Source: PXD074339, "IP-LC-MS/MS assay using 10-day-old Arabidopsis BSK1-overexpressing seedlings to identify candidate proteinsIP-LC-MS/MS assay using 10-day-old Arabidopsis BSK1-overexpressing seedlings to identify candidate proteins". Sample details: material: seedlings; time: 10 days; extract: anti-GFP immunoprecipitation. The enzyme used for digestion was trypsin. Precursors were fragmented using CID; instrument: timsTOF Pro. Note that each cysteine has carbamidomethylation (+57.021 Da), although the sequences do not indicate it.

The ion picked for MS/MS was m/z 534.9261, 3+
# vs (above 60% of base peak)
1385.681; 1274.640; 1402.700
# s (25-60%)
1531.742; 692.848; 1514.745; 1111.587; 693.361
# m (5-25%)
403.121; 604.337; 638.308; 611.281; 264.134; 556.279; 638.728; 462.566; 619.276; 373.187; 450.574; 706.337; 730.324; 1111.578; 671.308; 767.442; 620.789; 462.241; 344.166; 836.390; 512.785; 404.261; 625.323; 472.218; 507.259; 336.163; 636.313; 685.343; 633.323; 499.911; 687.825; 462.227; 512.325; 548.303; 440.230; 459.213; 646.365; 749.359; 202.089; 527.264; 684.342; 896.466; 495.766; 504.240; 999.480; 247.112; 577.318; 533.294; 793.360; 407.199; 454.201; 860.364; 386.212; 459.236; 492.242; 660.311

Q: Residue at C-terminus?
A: It is lysine (K).

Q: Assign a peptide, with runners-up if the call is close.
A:
- AEQYSKEYAEKEK	almost certain

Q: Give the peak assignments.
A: 404.261 is y3 | 533.294 is y4 | 604.337 is y5 | 1111.578 is y9 | 1274.640 is y10 | 1402.700 is y11 | 1531.742 is y12 | 836.390 is b7 | 1385.681 is y11-NH3 | 692.848 is y11-H2O++ | 507.259 is int. QYSK

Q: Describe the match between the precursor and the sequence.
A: The deviation from the calculated m/z of 534.9264 is -0.5 ppm.